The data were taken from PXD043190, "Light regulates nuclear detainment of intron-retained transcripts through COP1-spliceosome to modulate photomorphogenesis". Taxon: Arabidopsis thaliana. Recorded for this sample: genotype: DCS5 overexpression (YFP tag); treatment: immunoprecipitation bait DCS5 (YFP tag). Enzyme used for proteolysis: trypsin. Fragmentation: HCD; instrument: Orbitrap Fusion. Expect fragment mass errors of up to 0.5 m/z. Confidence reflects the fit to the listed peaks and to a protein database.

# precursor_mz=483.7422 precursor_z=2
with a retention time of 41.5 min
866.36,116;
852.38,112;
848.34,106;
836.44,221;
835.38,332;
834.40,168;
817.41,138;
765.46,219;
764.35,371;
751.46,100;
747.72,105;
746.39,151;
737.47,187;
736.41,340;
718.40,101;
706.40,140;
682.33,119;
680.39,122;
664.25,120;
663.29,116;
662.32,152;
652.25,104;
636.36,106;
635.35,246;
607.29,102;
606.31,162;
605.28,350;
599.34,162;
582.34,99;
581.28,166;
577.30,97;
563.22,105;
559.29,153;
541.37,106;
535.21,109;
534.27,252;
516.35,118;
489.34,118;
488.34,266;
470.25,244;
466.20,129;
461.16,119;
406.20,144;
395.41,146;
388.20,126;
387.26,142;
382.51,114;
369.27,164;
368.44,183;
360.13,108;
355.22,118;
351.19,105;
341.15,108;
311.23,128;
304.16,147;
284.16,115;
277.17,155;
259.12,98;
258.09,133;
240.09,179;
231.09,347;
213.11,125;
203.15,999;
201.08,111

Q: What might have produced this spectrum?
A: TEKEFEAL
Confidence: 95%

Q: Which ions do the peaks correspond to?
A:
203.15,y2 or a2
764.35,b6
231.09,b2
736.41,y6
835.38,b7
635.35,b5
470.25,b4-18
836.44,b7 isotope
765.46,b6 isotope
737.47,y6 isotope
746.39,b6-18
817.41,b7-18
213.11,b2-18
341.15,b3-18
636.36,b5 isotope
718.40,y6-18

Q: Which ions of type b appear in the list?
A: b2, b5, b6 and b7.

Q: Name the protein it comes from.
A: Flavone 3'-O-methyltransferase 1 (OMT1, Q9FK25), residues 329 to 336; number of other genes with the same peptide: 1.

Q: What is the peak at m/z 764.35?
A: The signal at m/z 764.35 corresponds to b6, namely the first 6 residues (TEKEFE), charge 1+.